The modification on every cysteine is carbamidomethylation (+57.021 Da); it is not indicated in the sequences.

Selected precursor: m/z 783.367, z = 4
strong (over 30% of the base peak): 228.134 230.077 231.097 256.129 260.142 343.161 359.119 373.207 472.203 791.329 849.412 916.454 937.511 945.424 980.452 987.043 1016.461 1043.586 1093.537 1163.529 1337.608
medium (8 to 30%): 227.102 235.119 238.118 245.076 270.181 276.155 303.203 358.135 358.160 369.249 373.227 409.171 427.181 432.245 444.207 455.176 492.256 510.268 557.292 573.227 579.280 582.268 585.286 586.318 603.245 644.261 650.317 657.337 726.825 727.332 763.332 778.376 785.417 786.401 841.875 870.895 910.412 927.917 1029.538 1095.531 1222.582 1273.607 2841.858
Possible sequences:
1. ATTEYGTHIHASVEQDNIFACQFHPEK 90%
Calculated mass: 3129.4250 Da
Intensity explained: 35%
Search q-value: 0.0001
Observed mass: 3129.439 Da
Order not shown by the fragments: A1-D16, C21-Q22, E26-K27
Ion assignments:
256.129,b3-18
276.155,y2
343.161,int DNI
358.135,int QDN
373.207,y3
444.207,int SVEQ
472.203,int VEQD
492.256,y4-18
510.268,y4
573.227,int CQFH
582.268,y9(2+)
657.337,y5
870.895,b16(2+)
927.917,b17(2+)
945.424,y7
1016.461,y8
1163.529,y9

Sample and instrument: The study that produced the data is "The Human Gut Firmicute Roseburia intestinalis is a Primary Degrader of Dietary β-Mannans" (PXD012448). The sample was obtained from Roseburia intestinalis L1-82. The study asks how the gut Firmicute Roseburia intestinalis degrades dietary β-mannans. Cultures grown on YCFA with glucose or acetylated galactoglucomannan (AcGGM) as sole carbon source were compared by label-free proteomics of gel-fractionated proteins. Experimental condition: strain: L1-82; genome: PRJNA30005; medium: YCFA with 0.5% glucose; time: mid-exponential phase. Proteins were cut into peptides with trypsin. Spectra from Q Exactive, fragmentation method HCD.